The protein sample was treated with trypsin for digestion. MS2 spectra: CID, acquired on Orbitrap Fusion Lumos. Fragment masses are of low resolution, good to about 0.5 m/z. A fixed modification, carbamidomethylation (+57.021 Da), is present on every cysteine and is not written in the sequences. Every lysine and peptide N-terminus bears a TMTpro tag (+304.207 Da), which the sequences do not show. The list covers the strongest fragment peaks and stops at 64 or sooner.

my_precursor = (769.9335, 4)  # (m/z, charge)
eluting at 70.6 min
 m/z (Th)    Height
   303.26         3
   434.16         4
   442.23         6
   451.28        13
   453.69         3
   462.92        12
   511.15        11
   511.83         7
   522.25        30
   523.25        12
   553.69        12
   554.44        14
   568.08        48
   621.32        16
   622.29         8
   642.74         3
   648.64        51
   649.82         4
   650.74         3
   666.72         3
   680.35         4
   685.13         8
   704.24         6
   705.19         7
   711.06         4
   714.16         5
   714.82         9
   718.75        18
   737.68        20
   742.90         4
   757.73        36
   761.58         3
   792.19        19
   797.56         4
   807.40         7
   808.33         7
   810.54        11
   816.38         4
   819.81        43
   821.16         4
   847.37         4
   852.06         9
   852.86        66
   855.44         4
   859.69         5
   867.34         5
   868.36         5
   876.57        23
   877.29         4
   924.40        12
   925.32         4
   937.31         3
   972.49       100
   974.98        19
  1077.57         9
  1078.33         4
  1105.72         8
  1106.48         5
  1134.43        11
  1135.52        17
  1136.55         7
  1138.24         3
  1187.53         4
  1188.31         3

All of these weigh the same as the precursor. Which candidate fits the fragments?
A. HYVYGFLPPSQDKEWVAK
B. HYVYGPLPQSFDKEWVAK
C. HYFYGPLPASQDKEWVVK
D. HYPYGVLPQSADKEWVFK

It's B: HYVYGPLPQSFDKEWVAK. The matched b and y ions number 26 for A, 34 for B, 8 for C and 18 for D.

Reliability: near certain
Assigned peaks:
b1 442.23
y1 451.28
b5(2+) 462.92
b6(2+) 511.15
y2 522.25
y2 13C 523.25
b7(2+) 568.08
y3 621.32
y3 13C 622.29
y11(3+) 648.64
b3 704.24
b10-H2O(2+) 714.82
y14(3+) 737.68
b14(3+) 757.73
b11(2+) 797.56
y4 807.40
b15(3+) 819.81
b16(3+) 852.86
b4 867.34
b5 924.40
b5 13C 925.32
y11(2+) 972.49
y13(2+) 1077.57
y14(2+) 1105.72
b7 1134.43
b14(2+) 1135.52